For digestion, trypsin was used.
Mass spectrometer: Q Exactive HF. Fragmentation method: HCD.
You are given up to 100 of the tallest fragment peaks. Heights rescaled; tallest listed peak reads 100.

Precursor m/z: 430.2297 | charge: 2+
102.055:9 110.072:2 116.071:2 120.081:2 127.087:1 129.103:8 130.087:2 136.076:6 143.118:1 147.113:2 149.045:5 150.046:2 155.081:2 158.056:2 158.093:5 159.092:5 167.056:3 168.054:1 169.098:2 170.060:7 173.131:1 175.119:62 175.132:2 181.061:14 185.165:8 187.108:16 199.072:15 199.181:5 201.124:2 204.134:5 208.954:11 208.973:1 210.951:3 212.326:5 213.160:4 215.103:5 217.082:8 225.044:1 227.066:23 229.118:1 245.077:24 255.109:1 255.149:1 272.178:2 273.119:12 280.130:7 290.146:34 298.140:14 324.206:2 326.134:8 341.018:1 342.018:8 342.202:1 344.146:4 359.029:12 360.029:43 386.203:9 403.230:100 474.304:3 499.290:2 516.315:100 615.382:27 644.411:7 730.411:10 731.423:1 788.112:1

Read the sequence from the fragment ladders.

The 2+ precursor at m/z 430.2297 corresponds to a neutral mass of 858.445 Da.

y series, read from the C-terminus, beginning at water plus a proton (19.018):
y1 175.119: +156.101 = R
y2 290.146: +115.027 = D
y3 403.230: +113.084 = L/I
y4 516.315: +113.085 = L/I
y5 615.382: +99.067 = V
y6 730.411: +115.029 = D
From the final y ion to the full peptide (MH+): 129.04 = E

Series: b; read from: N-terminus; start: a proton (1.007):
b2 245.077: +244.070 = a mass that would fit D + E, or M(+15.99) + P
b3 344.146: +99.069 = V

The peptide matched here is EDVLLDR; its mass is calculated as 858.445 Da. Telling L from I takes more than these masses.

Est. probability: 99%
Peaks accounted for: 102.055 a1, 158.093 y1-NH3, 175.119 y1, 185.165 internal VL-CO, 187.108 internal DV-CO, 201.124 internal LD-CO, 213.160 internal VL, 215.103 internal DV, 217.082 a2, 227.066 b2-H2O, 229.118 internal LD, 245.077 b2, 273.119 y2-NH3, 290.146 y2, 326.134 b3-H2O, 342.202 internal LLD, 344.146 b3, 386.203 y3-NH3, 403.230 y3, 499.290 y4-NH3, 516.315 y4, 615.382 y5, 730.411 y6